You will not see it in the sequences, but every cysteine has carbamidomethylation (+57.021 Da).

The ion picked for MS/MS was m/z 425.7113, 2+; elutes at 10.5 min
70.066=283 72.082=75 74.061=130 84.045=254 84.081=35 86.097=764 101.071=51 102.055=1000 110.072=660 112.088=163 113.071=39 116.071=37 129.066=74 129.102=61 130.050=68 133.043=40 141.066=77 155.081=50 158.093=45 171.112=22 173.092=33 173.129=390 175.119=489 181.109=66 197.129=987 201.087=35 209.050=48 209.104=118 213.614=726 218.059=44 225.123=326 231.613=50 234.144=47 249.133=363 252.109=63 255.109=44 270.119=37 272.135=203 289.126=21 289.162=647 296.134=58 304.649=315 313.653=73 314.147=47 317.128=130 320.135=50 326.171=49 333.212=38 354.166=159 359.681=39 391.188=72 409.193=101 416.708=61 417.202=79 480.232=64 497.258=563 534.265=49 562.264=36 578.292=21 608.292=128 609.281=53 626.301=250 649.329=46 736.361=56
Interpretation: (pyro)-QLEAHNR
Confidence in the match: 0.95
Also possible: -
Modified residues: cyclisation to pyroglutamate on the N-terminus | Molecular formula: C35H55N13O12 | Theoretical neutral mass: 849.4093 Da | Precursor mass error: -1.5 ppm | Explained intensity: 73% | Cleavages seen: 4 of 6 | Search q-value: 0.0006 | Protein: IF rod domain-containing protein (NEFH, A0ABI7ZCU4) | Residues: 114-120 | Organism: Felis catus
Peak assignments:
Imm-E: 102.055
a2: 197.129
Imm-L/I: 86.097
Imm-H: 110.072
y2: 289.162
y4: 497.258
y1: 175.119
y4^2: 249.133
b2: 225.123
y5-H2O^2: 304.649
a1: 84.045
y5: 626.301
y2-NH3: 272.135
Imm-R-NH3: 112.088
b3: 354.166
y5-H2O: 608.292
int AH: 209.104
y3-NH3: 409.193
precursor-NH3^2: 417.202
y5^2: 313.653
int AH-CO: 181.109
y4-NH3: 480.232
int HN: 252.109
precursor-H2O^2: 416.708
Imm-Q: 101.071
a5: 534.265
a3: 326.171
y1-NH3: 158.093
b5: 562.264
int EA: 201.087
int EA-CO: 173.092

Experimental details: Biological source: Felis catus. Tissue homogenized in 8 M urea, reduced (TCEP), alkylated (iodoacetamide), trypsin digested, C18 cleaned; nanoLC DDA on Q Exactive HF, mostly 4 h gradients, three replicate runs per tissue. Experimental condition: material: brain tissue; health: healthy. Protease for the digest: trypsin. Fragment spectra were generated by HCD and measured on Q Exactive HF.